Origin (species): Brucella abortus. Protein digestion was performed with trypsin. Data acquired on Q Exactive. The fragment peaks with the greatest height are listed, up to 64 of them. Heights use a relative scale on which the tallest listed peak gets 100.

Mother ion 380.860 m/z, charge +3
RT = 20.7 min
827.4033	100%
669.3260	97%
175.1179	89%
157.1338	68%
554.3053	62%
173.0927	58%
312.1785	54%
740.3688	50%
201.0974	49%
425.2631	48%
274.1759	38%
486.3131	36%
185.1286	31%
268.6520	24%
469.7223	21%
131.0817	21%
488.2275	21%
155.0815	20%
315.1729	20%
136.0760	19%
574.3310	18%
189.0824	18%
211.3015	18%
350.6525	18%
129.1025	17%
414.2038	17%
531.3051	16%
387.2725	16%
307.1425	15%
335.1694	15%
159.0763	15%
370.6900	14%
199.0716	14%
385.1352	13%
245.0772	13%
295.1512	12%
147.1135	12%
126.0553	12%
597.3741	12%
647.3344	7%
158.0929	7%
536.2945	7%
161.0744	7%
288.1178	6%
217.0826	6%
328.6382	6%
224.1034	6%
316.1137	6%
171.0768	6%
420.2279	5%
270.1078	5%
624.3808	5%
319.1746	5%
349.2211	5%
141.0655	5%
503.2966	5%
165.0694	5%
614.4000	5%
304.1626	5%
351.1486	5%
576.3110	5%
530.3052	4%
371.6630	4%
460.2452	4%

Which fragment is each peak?
y1 +R = 175.12, y2 +H = 312.18, y3 +L = 425.26, y4 +E = 554.31, y5 +D = 669.33, y5++ = 335.17, y6 +A = 740.37, y6++ = 370.69, y7 +S = 827.40, y7++ = 414.20, b2 +LA = 185.13, y1-NH3 = 158.09, y2-NH3 = 295.15, y4-H2O = 536.29, y4-H2O++ = 268.65, y8-H2O++ = 469.72, a2 = 157.13, internal-SA-CO = 131.08, internal-SA-H2O = 141.07, internal-SA = 159.08, internal-ES-H2O = 199.07, internal-ES = 217.08, internal-DE = 245.08, internal-AES-H2O = 270.11, internal-AES = 288.12, internal-ADE = 316.11

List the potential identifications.
LAESADELHR, confident

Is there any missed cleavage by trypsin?
No, none.

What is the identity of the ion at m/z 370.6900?
m/z: 370.6900 | Ion: y6++ | Description: the last 6 residues (ADELHR), charge 2+

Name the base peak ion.
The ion at m/z 827.4033 is y7, corresponding to the last 7 residues (SADELHR), charge 1+.

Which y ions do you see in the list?
y1, y2, y3, y4, y5, y6 and y7.